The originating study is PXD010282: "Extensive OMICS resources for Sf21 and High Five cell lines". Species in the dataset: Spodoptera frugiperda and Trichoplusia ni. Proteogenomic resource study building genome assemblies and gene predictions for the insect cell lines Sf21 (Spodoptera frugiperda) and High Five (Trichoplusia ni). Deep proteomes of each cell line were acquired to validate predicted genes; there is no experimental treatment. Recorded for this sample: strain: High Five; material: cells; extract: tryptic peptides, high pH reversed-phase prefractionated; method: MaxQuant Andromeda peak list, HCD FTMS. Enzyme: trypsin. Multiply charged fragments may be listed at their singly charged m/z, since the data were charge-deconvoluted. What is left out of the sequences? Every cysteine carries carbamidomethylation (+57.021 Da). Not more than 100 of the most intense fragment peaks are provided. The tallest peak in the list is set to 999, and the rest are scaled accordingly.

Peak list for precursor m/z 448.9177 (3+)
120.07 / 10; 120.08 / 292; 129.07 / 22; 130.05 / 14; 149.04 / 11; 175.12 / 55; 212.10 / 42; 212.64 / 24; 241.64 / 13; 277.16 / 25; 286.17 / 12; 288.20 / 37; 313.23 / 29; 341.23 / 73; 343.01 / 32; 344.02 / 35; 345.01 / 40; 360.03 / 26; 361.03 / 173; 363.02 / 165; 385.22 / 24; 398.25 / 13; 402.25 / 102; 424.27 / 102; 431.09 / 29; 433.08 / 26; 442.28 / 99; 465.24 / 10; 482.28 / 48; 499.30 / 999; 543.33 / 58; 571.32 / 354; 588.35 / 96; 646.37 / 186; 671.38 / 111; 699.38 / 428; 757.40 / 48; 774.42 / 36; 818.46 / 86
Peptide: RAITEQFPNLR
Estimated probability: 99%
Formula: C59H97N19O17; Theoretical neutral mass: 1343.7310 Da; Precursor mass error: +0.2 ppm; Backbone bonds with an ion: 8 of 10; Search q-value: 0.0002; Order not shown by the fragments: R1-I3
Annotated peaks:
120.08: Imm-F
175.12: y1
212.10: int(PN)
212.64: b4-H2O^2
241.64: y4-NH3^2
277.16: b5-H2O^2
286.17: b5^2
288.20: y2
313.23: a3
341.23: b3
385.22: y3-NH3
402.25: y3
424.27: b4-H2O
442.28: b4
482.28: y4-NH3
499.30: y4
543.33: a5
571.32: b5
646.37: y5
671.38: a6
699.38: b6
757.40: y6-NH3
774.42: y6